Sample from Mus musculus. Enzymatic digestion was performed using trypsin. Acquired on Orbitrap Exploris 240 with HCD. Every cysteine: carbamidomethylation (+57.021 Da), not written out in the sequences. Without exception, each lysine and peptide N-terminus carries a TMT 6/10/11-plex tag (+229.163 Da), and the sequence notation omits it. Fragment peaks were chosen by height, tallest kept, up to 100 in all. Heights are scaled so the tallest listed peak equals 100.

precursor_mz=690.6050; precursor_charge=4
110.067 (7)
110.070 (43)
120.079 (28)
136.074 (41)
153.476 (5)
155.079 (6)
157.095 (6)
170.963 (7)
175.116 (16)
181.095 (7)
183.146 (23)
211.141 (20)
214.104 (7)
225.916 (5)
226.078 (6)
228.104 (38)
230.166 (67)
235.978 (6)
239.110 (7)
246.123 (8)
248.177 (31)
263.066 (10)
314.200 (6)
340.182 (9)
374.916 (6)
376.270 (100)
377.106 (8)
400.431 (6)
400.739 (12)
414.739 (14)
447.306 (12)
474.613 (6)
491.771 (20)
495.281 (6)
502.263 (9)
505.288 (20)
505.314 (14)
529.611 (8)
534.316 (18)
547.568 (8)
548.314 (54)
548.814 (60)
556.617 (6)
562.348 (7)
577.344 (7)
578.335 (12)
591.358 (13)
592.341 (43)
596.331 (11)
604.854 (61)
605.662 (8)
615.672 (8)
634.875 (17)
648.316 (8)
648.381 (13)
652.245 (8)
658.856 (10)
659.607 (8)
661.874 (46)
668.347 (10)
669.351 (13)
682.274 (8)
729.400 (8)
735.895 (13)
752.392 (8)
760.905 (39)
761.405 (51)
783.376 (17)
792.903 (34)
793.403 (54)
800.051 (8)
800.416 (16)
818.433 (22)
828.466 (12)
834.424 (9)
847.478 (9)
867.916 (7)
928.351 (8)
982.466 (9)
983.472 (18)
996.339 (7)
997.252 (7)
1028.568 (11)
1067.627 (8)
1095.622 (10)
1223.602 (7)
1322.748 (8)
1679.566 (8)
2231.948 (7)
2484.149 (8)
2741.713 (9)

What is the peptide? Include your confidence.
ARLEEPGLLNM[+15.9949]DM[+15.9949]PLEPSEK, confident, 99%

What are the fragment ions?
230.166 [tag ion] | 340.182 [internal-PLE] | 376.270 [y1] | 377.106 [internal-NM[+15.9949]D] | 414.739 [b5++] | 491.771 [b7++] | 495.281 [internal-PGLLN] | 505.314 [y2] | 548.314 [b8++] | 548.814 [b8++ iso1] | 592.341 [y3] | 604.854 [b9++] | 661.874 [b10++] | 792.903 [b12++] | 793.403 [b12++ iso1] | 800.416 [y5-H2O] | 818.433 [y5] | 828.466 [b5] | 1028.568 [y7] | 1067.627 [a8] | 1095.622 [b8] | 1322.748 [b10]

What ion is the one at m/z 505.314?
m/z 505.314 corresponds to y2, i.e. the last 2 residues (EK), charge 1+.

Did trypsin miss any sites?
1 skipped, after R2.